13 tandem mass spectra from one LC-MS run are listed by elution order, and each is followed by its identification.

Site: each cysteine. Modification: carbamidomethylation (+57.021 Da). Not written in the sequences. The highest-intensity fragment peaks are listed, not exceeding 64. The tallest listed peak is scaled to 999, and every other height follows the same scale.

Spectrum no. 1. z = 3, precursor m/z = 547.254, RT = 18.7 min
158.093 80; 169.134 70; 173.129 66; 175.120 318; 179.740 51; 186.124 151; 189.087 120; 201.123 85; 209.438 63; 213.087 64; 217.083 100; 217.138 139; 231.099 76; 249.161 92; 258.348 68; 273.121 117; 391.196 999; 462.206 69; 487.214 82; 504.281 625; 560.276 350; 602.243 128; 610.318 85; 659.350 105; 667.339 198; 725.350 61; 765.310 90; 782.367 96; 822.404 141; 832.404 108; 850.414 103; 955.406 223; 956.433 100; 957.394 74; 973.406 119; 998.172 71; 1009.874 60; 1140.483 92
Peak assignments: 158.093 [y1-NH3]; 173.129 [int IS-CO]; 175.120 [y1]; 189.087 [int SE-CO]; 201.123 [int IS]; 217.083 [int SE]; 231.099 [a2]; 391.196 [y3]; 487.214 [b8^2+]; 504.281 [y4]; 610.318 [b5-H2O]; 667.339 [y5]; 725.350 [b6-H2O]; 782.367 [y6]; 955.406 [b8-H2O]; 973.406 [b8]; 1140.483 [y9]
First choice: EEIKQDDDYISER, probability 99%
Chemical formula: C68H106N18O29
Share of listed intensity explained: 61%

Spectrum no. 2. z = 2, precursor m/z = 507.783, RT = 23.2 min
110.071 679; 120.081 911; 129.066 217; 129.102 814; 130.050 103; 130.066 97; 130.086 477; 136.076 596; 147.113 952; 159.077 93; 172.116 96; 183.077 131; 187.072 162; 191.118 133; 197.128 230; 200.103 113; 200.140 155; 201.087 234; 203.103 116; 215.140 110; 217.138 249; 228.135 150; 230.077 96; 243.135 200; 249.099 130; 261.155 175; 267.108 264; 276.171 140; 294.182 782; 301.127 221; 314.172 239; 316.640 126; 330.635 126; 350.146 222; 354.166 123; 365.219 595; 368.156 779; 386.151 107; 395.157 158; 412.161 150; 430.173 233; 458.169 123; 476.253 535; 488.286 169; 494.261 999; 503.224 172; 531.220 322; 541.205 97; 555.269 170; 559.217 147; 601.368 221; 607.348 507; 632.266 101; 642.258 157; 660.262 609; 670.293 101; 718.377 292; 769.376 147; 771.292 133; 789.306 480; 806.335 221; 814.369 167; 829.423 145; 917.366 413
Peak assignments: 129.102 [y1-H2O]; 130.086 [y1-NH3]; 147.113 [y1]; 159.077 [a2]; 187.072 [b2]; 261.155 [y2]; 488.286 [y4]; 601.368 [y5]
First choice: ADNIININK, probability 90%
Chemical formula: C43H75N13O15
Share of listed intensity explained: 17%
Likely co-fragmented peptide: TEHYEEQIEAFK/3 at m/z 508.57, with 294.182 [y2]; 365.219 [y3]; 368.156 [b3]; 494.261 [y4]; 531.220 [b4]; 607.348 [y5]; 660.262 [b5]; 789.306 [b6]; 917.366 [b7]

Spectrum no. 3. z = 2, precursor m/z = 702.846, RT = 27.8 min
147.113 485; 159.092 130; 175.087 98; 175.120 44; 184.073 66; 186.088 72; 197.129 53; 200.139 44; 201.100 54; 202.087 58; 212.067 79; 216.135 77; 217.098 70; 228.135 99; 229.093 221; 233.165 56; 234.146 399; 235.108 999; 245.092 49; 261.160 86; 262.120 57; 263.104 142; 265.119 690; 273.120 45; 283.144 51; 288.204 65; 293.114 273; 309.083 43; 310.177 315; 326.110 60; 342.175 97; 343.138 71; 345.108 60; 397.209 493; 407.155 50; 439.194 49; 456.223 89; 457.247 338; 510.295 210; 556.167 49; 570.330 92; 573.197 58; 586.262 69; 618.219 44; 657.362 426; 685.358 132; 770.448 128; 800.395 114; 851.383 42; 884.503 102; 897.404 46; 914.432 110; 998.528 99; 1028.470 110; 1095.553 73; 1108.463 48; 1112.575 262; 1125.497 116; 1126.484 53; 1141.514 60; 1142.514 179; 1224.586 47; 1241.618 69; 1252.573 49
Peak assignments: 147.113 [y1]; 200.139 [int NI-CO]; 201.100 [int NN-CO]; 216.135 [y2-H2O]; 228.135 [int NI]; 229.093 [int NN]; 233.165 [int IF-CO]; 234.146 [y2]; 261.160 [int IF]; 265.119 [a2]; 293.114 [b2]; 342.175 [int NNI]; 343.138 [int NNN]; 397.209 [y3]; 407.155 [b3]; 456.223 [int NNNI]; 510.295 [y4]; 618.219 [b5-NH3]; 657.362 [y5]; 770.448 [y6]; 998.528 [y8]; 1095.553 [y9-NH3]; 1112.575 [y9]; 1224.586 [y10-NH3]; 1241.618 [y10]
First choice: YENNNIFIYSK, probability 99%
Chemical formula: C65H93N15O20
Share of listed intensity explained: 51%
Likely co-fragmented peptide: DFNNNDDIFYK/2 at m/z 702.81, with 263.104 [b2]; 310.177 [y2]; 457.247 [y3]; 570.330 [y4]; 685.358 [y5]; 914.432 [y7]; 1028.470 [y8]; 1142.514 [y9]

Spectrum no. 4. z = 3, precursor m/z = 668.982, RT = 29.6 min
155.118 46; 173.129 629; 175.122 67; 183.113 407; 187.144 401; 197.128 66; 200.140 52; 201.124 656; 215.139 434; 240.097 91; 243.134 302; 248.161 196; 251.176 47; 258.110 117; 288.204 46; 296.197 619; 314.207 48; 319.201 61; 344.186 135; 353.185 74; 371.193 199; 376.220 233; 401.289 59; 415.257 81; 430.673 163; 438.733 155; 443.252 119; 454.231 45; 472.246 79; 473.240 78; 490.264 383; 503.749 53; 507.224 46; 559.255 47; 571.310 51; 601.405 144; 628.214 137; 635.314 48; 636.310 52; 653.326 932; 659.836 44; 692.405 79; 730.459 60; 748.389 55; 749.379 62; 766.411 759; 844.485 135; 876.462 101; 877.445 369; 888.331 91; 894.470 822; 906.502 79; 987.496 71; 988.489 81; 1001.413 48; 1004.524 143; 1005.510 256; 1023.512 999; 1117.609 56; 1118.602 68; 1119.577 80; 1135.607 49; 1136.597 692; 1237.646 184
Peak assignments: 175.122 [y1]; 288.204 [y2]; 401.289 [y3]; 601.405 [y5]; 628.214 [b5]; 730.459 [y6]; 844.485 [y7]; 888.331 [b7]; 987.496 [y8-NH3]; 1001.413 [b8]; 1004.524 [y8]; 1117.609 [y9]
First choice: DCTHNPYICNESLIIR, probability 90%
Chemical formula: C84H133N25O28S2
Share of listed intensity explained: 8%
Likely co-fragmented peptide: VTLEQLYNGATK/2 at m/z 668.86, with 201.124 [b2]; 248.161 [y2]; 314.207 [b3]; 319.201 [y3]; 376.220 [y4]; 443.252 [b4]; 490.264 [y5]; 571.310 [b5]; 653.326 [y6]; 766.411 [y7]; 894.470 [y8]; 1023.512 [y9]; 1136.597 [y10]; 1237.646 [y11]

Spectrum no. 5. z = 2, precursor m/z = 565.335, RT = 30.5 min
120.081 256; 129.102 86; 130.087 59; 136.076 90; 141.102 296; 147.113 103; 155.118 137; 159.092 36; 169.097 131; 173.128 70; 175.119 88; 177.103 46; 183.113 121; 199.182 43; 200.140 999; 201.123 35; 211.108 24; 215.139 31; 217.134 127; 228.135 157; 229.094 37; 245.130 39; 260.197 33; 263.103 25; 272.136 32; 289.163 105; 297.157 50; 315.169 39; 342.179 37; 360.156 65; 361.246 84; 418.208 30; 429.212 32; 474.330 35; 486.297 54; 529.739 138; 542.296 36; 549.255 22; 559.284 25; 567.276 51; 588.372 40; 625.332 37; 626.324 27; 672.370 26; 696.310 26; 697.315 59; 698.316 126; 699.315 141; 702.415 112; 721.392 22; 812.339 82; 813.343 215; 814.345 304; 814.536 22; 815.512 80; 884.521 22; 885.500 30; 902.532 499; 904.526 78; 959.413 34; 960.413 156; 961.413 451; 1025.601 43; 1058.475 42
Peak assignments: 129.102 [y1-H2O]; 130.087 [y1-NH3]; 147.113 [y1]; 200.140 [a2]; 211.108 [b2-NH3]; 228.135 [b2]; 260.197 [y2]; 297.157 [b3-H2O]; 315.169 [b3]; 342.179 [int INN]; 361.246 [y3]; 429.212 [int SINN]; 474.330 [y4]; 542.296 [b5]; 588.372 [y5]; 702.415 [y6]; 884.521 [y8-H2O]; 885.500 [y8-NH3]; 902.532 [y8]
First choice: NISINNLTLK, probability 99%
Chemical formula: C49H88N14O16
Share of listed intensity explained: 38%

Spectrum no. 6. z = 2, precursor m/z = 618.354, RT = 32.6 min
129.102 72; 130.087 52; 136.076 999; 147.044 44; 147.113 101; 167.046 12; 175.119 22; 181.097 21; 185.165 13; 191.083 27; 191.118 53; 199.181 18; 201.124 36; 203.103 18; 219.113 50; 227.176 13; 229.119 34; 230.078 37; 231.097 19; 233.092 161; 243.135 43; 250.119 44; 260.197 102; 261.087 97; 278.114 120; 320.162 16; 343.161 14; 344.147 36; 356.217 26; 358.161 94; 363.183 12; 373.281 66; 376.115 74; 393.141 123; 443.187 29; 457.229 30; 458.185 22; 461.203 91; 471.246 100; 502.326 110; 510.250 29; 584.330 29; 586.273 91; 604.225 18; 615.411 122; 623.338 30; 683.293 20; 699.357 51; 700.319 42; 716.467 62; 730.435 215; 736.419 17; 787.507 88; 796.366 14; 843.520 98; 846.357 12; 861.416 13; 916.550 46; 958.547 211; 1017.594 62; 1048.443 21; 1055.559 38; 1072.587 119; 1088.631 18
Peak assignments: 175.119 [y1]; 191.118 [a2]; 219.113 [b2]; 320.162 [b3]; 502.326 [y4]; 615.411 [y5]; 716.467 [y6]; 787.507 [y7]; 916.550 [y8]; 1017.594 [y9]; 1088.631 [y10]
First choice: FATEATITILR, probability 90%
Chemical formula: C56H94N14O17
Share of listed intensity explained: 14%
Likely co-fragmented peptide: YNDLDIEIIK/2 at m/z 618.33, with 147.113 [y1]; 260.197 [y2]; 278.114 [b2]; 373.281 [y3]; 393.141 [b3]; 730.435 [y6]; 843.520 [y7]; 958.547 [y8]; 1072.587 [y9]

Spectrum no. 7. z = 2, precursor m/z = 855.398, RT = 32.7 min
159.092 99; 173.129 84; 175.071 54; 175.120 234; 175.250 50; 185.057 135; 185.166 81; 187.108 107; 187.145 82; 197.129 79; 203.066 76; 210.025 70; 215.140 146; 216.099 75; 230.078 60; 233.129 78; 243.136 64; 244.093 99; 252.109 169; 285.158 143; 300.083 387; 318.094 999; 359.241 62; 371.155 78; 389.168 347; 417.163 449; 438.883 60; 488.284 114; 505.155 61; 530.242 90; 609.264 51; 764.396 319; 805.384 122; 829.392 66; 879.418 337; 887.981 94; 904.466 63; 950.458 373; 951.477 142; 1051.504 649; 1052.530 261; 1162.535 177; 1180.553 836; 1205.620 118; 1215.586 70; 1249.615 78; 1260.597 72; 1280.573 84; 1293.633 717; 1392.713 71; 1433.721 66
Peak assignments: 175.071 [a2]; 175.120 [y1]; 185.057 [b2-H2O]; 203.066 [b2]; 215.140 [int IE-CO]; 243.136 [int IE]; 300.083 [b3-H2O]; 318.094 [b3]; 359.241 [y3]; 389.168 [a4]; 417.163 [b4]; 488.284 [y4]; 530.242 [b5]; 764.396 [y6]; 879.418 [y7]; 950.458 [y8]; 1051.504 [y9]; 1162.535 [y10-H2O]; 1180.553 [y10]; 1293.633 [y11]; 1392.713 [y12]
First choice: DSDVIETADFEEAIR, probability 99%
Chemical formula: C72H112N18O30
Share of listed intensity explained: 71%

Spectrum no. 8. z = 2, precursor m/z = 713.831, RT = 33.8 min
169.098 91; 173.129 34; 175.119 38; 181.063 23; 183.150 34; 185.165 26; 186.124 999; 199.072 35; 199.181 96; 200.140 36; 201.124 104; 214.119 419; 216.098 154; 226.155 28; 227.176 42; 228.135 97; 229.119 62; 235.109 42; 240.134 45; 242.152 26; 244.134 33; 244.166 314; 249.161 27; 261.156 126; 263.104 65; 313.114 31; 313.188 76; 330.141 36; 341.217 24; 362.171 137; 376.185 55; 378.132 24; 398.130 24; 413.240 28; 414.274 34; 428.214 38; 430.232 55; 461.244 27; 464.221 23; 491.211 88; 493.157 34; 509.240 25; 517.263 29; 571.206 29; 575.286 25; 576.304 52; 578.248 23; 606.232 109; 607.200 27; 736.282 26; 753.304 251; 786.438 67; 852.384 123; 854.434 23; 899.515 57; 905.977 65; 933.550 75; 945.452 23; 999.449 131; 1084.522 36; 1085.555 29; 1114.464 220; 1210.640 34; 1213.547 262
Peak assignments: 186.124 [a2]; 214.119 [b2]; 235.109 [int DF-CO]; 261.156 [y2]; 263.104 [int DF]; 313.188 [b3]; 362.171 [int VDF]; 376.185 [y3]; 378.132 [int FDD]; 428.214 [b4]; 461.244 [int VVDF]; 491.211 [y4]; 493.157 [int FDDD]; 509.240 [int DFVF]; 575.286 [b5]; 606.232 [y5]; 736.282 [y6-NH3]; 753.304 [y6]; 852.384 [y7]; 999.449 [y8]; 1114.464 [y9]; 1213.547 [y10]
First choice: NVVDFVFDDDNK, probability 99%
Chemical formula: C63H91N15O23
Share of listed intensity explained: 60%

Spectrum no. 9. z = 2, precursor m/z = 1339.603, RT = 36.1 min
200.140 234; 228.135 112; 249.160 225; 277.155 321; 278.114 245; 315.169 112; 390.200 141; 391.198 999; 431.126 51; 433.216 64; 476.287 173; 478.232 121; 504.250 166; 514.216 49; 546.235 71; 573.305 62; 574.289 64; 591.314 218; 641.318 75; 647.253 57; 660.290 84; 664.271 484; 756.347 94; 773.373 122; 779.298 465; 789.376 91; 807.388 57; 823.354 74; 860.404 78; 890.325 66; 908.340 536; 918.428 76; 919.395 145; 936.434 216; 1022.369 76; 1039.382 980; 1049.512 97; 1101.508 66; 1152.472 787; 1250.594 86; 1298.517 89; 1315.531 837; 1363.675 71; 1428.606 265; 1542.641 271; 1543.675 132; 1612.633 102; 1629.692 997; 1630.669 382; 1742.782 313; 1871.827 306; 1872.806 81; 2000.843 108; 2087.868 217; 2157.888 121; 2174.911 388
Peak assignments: 200.140 [int NI-CO]; 228.135 [int NI]; 249.160 [a2]; 277.155 [b2]; 278.114 [int YN]; 390.200 [y3]; 391.198 [b3]; 478.232 [int YNIS]; 504.250 [y4]; 573.305 [b5-H2O]; 574.289 [b5-NH3]; 591.314 [b5]; 647.253 [y5-NH3]; 664.271 [y5]; 779.298 [y6]; 789.376 [b7-H2O]; 807.388 [b7]; 890.325 [y7-H2O]; 908.340 [y7]; 918.428 [b8-H2O]; 919.395 [b8-NH3]; 936.434 [b8]; 1022.369 [y8-NH3]; 1039.382 [y8]; 1049.512 [b9]; 1152.472 [y9]; 1250.594 [b11]; 1298.517 [y10-NH3]; 1315.531 [y10]; 1363.675 [b12]; 1428.606 [y11]; 1542.641 [y12]; 1629.692 [y13]; 1742.782 [y14]; 1871.827 [y15]; 2000.843 [y16]; 2087.868 [y17]; 2157.888 [y18-NH3]; 2174.911 [y18]
First choice: LYNISSEEISNLYLMEDCNNEK, probability 99%
Chemical formula: C113H176N28O43S2
Share of listed intensity explained: 86%

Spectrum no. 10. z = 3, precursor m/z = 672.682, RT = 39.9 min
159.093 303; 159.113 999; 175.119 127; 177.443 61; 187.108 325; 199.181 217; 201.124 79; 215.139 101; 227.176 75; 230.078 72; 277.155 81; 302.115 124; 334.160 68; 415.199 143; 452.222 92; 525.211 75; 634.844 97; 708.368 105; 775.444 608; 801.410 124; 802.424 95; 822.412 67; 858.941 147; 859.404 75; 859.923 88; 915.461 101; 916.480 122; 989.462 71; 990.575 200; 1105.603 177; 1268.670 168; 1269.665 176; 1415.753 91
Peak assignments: 159.093 [imm(W)]; 159.113 [a2]; 175.119 [y1]; 187.108 [b2]; 199.181 [int LL-CO]; 227.176 [int LL]; 277.155 [int LY]; 302.115 [int DW]; 415.199 [int IDW]; 452.222 [y3]; 634.844 [y10^2+]; 708.368 [y11^2+]; 775.444 [y6]; 801.410 [y12^2+]; 915.461 [y14^2+]; 990.575 [y8]; 1105.603 [y9]; 1268.670 [y10]; 1269.665 [y10 13C]; 1415.753 [y11]
First choice: SVIDWFYDSKPLLYNR, probability 99%
Chemical formula: C96H138N22O26
Share of listed intensity explained: 79%

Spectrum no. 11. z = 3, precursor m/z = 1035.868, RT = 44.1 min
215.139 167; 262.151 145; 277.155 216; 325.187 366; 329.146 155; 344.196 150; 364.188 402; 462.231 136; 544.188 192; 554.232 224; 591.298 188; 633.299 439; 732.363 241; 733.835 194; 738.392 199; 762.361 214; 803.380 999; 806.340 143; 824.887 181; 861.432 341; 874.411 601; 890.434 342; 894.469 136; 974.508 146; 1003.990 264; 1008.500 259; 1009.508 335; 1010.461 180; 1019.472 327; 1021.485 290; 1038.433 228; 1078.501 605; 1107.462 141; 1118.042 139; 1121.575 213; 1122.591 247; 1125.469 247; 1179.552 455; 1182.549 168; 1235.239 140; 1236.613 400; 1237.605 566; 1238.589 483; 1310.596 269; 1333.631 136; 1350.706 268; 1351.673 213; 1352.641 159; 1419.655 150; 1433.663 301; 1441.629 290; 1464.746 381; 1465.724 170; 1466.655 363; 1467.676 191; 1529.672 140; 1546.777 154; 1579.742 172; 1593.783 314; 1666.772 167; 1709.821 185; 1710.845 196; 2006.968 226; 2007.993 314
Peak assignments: 215.139 [b2]; 344.196 [b3-H2O]; 762.361 [y6]; 861.432 [y7]; 974.508 [y8]; 1003.990 [y17^2+]; 1433.663 [y12]; 1546.777 [y13]; 1709.821 [y14]; 2006.968 [y17]
First choice: LTFPVQWNLPSIYLTNDEIVEDENKK, probability 90%
Chemical formula: C142H217N33O45
Share of listed intensity explained: 13%
Likely co-fragmented peptide: YRGDQDATMSILDISMMTGFAPDTDDLK/3 at m/z 1036.47, with 591.298 [y5]; 803.380 [y7]; 806.340 [b7]; 874.411 [y8]; 1021.485 [y9]; 1038.433 [b9]; 1078.501 [y10]; 1179.552 [y11]; 1310.596 [y12]; 1441.629 [y13]; 1466.655 [b13]; 1579.742 [b14]; 1666.772 [b15]

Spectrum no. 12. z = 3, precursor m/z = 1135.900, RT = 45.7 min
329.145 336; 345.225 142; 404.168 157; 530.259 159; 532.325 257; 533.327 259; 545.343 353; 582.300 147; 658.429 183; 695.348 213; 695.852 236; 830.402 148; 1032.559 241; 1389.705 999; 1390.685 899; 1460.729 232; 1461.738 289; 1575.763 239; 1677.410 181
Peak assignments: 329.145 [b3]; 345.225 [y3]; 545.343 [y5]; 658.429 [y6]; 695.348 [y12^2+]; 695.852 [y12^2+ 13C]; 830.402 [b7]; 1032.559 [y9]; 1389.705 [y12]; 1460.729 [y13]; 1461.738 [y13 13C]; 1575.763 [y14]
First choice: AEQYQPLTASVSLQNSLDAPMEDCVISILGR, probability 90%
Chemical formula: C145H237N39O51S2
Share of listed intensity explained: 64%

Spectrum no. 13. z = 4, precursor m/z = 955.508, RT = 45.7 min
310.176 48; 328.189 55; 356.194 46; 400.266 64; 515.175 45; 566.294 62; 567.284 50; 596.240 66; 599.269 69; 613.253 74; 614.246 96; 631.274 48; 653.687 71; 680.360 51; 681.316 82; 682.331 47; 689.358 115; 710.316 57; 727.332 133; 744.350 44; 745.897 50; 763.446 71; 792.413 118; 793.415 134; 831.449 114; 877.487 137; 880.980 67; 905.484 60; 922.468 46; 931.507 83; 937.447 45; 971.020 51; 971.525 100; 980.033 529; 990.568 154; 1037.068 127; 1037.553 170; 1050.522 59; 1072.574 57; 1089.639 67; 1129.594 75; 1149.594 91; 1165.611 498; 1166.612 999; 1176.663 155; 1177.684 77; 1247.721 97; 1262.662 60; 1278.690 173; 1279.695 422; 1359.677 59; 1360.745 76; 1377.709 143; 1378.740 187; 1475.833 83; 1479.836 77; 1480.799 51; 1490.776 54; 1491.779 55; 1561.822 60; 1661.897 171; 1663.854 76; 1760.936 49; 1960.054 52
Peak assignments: 310.176 [b3-H2O]; 328.189 [b3]; 356.194 [int VQQ]; 400.266 [y3]; 566.294 [b5-H2O]; 567.284 [b5-NH3]; 599.269 [int PTVGED]; 653.687 [y18^3+]; 680.360 [b6-NH3]; 689.358 [b12^2+]; 745.897 [b13^2+]; 763.446 [y6]; 831.449 [y15^2+]; 877.487 [y7]; 880.980 [y16^2+]; 922.468 [b17-NH3^2+]; 931.507 [y17^2+]; 971.020 [y18-H2O^2+]; 971.525 [y18-NH3^2+]; 980.033 [y18^2+]; 990.568 [y8]; 1037.068 [y19^2+]; 1072.574 [y20^2+]; 1089.639 [y9]; 1129.594 [y21^2+]; 1149.594 [b10]; 1176.663 [y10]; 1247.721 [y11]; 1262.662 [b11]; 1359.677 [b12-H2O]; 1377.709 [b12]; 1475.833 [y13]; 1490.776 [b13]; 1491.779 [b13 13C]; 1561.822 [b14]; 1661.897 [y15]; 1760.936 [y16]
First choice: EVVQQISLHDIDLANANPTVGEDLASVLNSYLRPK, probability 99%
Chemical formula: C167H272N46O56
Share of listed intensity explained: 46%

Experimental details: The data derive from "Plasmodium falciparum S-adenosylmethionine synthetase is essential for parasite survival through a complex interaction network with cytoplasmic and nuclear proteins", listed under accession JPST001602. The study characterises S-adenosylmethionine synthetase (PfSAMS) of Plasmodium falciparum with a conditional knockdown and proximity-dependent biotin identification (BioID). Parasite lines expressing PfSAMS fused to GFP-BirA were biotin-labelled, and biotinylated proteins from schizonts or gametocytes were enriched on streptavidin and compared with controls to define the PfSAMS interaction network. Experimental condition: organism: Plasmodium falciparum; strain: NF54; extract: streptavidin pull-down of biotinylated proteins; method: nanoLC-MS/MS Orbitrap Exploris 480 DDA positive mode. Protease for the digest: trypsin. Spectra were acquired by HCD fragmentation.